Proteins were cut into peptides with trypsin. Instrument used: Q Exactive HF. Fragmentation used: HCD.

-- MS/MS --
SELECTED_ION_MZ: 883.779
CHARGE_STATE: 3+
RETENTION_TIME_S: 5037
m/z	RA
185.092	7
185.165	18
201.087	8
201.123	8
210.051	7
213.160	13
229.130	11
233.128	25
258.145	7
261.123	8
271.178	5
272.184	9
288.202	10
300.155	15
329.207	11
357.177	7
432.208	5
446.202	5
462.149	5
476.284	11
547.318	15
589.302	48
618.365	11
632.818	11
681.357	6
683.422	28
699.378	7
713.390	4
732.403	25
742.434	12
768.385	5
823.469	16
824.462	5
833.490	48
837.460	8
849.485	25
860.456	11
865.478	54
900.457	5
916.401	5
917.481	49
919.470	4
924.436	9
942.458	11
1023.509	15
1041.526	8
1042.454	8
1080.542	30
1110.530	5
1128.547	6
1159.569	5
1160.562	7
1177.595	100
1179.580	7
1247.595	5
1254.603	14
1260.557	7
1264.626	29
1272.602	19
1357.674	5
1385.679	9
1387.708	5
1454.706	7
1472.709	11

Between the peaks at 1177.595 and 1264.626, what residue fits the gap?
With a residue mass of 87.032, serine (S) matches the gap of 87.031.

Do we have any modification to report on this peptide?
No reportable modification.

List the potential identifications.
IVTETHSSSVSSGLSPYGQNAASTIR (very high)

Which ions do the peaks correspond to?
185.092 (SP internal); 185.165 (a2); 201.123 (VT internal); 213.160 (b2); 233.128 (PY-28 internal); 258.145 (SGL internal); 261.123 (PY internal); 271.178 (y2-17); 288.202 (y2); 446.202 (PYGQ internal); 476.284 (y4); 547.318 (y5); 589.302 (y11(2+)); 618.365 (y6); 632.818 (y12(2+)); 681.357 (b6); 732.403 (y7); 768.385 (b7); 860.456 (y8); 900.457 (y9-17); 917.481 (y9); 924.436 (b9-18); 942.458 (b9); 1023.509 (b10-18); 1041.526 (b10); 1080.542 (y10); 1110.530 (b11-18); 1128.547 (b11); 1159.569 (y11-18); 1160.562 (y11-17); 1177.595 (y11); 1247.595 (y12-17); 1254.603 (b13-18); 1264.626 (y12); 1272.602 (b13); 1385.679 (b14); 1454.706 (b15-18); 1472.709 (b15)

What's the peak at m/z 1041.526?
The annotation at m/z 1041.526 is b10, which stands for the first 10 residues (IVTETHSSSV), charge 1+.